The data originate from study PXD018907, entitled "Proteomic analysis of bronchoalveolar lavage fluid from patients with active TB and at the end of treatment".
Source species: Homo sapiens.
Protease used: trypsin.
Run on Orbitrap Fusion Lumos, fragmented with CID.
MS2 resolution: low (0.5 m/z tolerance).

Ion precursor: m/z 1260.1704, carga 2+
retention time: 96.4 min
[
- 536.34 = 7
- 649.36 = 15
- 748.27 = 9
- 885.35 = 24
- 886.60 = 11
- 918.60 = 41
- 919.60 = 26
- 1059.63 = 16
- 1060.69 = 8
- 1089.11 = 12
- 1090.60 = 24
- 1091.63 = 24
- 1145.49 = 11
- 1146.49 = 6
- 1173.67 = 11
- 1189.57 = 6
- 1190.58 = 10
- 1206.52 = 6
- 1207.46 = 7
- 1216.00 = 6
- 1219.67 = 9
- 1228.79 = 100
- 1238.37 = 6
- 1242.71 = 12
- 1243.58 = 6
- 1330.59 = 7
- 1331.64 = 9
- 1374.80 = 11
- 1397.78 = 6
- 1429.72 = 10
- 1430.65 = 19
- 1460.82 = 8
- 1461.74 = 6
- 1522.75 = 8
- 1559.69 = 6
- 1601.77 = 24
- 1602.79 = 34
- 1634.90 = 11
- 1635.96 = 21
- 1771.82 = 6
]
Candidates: {"[TMT6plex]-NPNTNDLFNAVGDGIVLC[Carbamidomethyl]K[TMT6plex]": "high"}
Chemical formula: C104[13C]8H181N27[15N]2O34S
Species: Homo sapiens
Order not fixed by the main ion series: N1-D6, L7-F8, N9-A10, G12-D13, G14-I15, C18-K19
Annotation:
- 536.34: y2
- 649.36: y3
- 748.27: y4
- 918.60: y6
- 1090.60: y8
- 1189.57: y9
- 1374.80: y11
- 1634.90: y13
- 885.35: b6
- 1145.49: b8
- 1330.59: b10
- 1429.72: b11
- 1601.77: b13
- 1771.82: b15
- 1242.71: y10-H2O
- 919.60: y6 iso1
- 1146.49: b8 iso1